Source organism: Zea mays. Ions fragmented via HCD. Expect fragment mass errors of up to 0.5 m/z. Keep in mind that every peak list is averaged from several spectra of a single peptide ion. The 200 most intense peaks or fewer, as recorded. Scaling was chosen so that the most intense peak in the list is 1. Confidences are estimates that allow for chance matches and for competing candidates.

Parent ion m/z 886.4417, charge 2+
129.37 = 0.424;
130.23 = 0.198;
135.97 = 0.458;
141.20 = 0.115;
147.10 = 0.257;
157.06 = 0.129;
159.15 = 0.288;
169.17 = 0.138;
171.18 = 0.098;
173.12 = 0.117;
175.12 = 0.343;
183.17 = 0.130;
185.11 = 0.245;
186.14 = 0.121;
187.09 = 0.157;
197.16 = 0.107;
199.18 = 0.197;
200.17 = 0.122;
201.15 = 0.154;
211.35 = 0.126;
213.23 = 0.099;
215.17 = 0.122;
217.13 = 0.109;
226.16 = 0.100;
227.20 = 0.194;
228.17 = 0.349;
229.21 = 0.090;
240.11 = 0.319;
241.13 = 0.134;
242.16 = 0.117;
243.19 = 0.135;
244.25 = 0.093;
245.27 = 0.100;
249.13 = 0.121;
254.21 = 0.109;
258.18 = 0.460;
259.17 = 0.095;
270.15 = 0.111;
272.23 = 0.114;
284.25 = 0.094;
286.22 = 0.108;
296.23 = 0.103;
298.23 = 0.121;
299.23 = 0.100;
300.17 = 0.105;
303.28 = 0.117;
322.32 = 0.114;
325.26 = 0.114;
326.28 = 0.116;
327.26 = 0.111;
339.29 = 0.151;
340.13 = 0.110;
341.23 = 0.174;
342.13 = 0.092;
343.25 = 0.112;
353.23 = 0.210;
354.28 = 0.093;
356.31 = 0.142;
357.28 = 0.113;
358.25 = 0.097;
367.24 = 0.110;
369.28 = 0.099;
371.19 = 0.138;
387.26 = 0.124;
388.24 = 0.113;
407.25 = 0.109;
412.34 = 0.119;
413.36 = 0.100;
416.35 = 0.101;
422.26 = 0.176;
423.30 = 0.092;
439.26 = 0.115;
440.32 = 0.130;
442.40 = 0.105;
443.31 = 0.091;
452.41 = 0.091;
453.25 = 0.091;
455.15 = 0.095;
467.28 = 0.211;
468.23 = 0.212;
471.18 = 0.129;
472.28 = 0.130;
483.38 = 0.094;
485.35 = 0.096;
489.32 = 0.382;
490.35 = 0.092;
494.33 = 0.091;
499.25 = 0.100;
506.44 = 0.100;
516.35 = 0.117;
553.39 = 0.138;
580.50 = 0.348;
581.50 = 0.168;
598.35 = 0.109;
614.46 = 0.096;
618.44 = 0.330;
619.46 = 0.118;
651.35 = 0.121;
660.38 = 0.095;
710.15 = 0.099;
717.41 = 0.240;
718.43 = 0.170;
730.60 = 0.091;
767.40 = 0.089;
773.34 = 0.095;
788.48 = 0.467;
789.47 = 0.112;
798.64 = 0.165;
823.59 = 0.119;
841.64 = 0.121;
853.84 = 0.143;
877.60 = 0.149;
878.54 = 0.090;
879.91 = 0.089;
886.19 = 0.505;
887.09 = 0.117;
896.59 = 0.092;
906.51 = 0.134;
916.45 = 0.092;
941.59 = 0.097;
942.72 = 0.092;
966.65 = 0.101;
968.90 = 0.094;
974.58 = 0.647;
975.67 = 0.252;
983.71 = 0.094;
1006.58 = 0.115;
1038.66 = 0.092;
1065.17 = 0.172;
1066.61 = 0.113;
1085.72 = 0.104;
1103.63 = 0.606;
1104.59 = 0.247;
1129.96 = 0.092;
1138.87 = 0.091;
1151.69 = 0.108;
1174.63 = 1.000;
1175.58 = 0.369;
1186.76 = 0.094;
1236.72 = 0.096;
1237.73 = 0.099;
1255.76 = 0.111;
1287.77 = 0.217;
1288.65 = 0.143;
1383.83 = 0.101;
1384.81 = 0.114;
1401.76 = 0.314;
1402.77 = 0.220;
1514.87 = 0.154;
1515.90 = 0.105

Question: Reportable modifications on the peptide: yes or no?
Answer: No, none to report.

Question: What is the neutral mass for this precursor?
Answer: By the relation M = (m/z − 1.00728) × 2, M is 1770.869 Da.

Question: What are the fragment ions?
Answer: 175.12 is y1 +R | 303.28 is y2 +Q | 489.32 is y3 +W | 618.44 is y4 +E | 717.41 is y5 +V | 788.48 is y6 +A | 974.58 is y7 +W | 1103.63 is y8 +E | 1174.63 is y9 +A | 1287.77 is y10 +L | 1401.76 is y11 +N | 1514.87 is y12 +I | 258.18 is b2 +EQ | 371.19 is b3 +I | 485.35 is b4 +N | 598.35 is b5 +L | 286.22 is y2-NH3 | 472.28 is y3-NH3 | 240.11 is b2-H2O | 353.23 is b3-H2O | 467.28 is b4-H2O | 468.23 is b4-NH3 | 651.35 is b6-H2O | 343.25 is a3 | 877.60 is p-H2O++ | 159.15 is immonium W | 490.35 is y3 isotope | 619.46 is y4 isotope | 789.47 is y6 isotope | 975.67 is y7 isotope | 1104.59 is y8 isotope | 1175.58 is y9 isotope | 1288.65 is y10 isotope | 1402.77 is y11 isotope | 1515.90 is y12 isotope

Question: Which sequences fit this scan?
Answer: EQINLAEWAVEWQR (99%)

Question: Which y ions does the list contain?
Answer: y1, y2, y3, y4, y5, y6, y7, y8, y9, y10, y11 and y12.

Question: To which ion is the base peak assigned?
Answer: The signal at m/z 1174.63 is annotated y9: the last 9 residues (AEWAVEWQR), charge 1+.

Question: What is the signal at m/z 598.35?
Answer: The ion at m/z 598.35 is b5, corresponding to the first 5 residues (EQINL), charge 1+.

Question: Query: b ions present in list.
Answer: b2, b3, b4 and b5.